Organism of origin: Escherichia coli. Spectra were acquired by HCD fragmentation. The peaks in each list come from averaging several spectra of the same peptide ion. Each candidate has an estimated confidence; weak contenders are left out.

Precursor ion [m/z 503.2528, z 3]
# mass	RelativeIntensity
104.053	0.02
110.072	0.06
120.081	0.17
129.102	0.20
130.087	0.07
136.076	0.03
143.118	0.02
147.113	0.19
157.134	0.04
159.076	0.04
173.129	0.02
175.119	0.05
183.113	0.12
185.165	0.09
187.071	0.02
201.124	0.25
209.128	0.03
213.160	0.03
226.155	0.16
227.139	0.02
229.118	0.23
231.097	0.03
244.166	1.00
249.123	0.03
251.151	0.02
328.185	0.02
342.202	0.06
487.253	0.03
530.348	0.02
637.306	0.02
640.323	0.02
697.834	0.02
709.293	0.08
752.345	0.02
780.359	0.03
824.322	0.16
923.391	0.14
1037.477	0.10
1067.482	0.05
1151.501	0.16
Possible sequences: {"LDLVDAMIQGADPK + a sodium ion in place of a proton (+21.982 Da) (site open)": "99%"}
From protein: Dihydroxy-acid dehydratase (ilvD, P05791)
Identified fragments: 104.053 M immonium, 129.102 y(1)-H2O, 130.087 y(1)-NH3, 147.113 y(1), 159.076 internal AD-CO, 185.165 internal LV-CO, 187.071 internal AD, 201.124 a(2), 213.160 internal LV, 226.155 y(2)-H2O, 227.139 y(2)-NH3, 229.118 b(2), 244.166 y(2), 328.185 internal DLV, 342.202 b(3), 487.253 y(5), 640.323 y(12)++, 697.834 y(13)++, 780.359 b(7), 1067.482 y(10)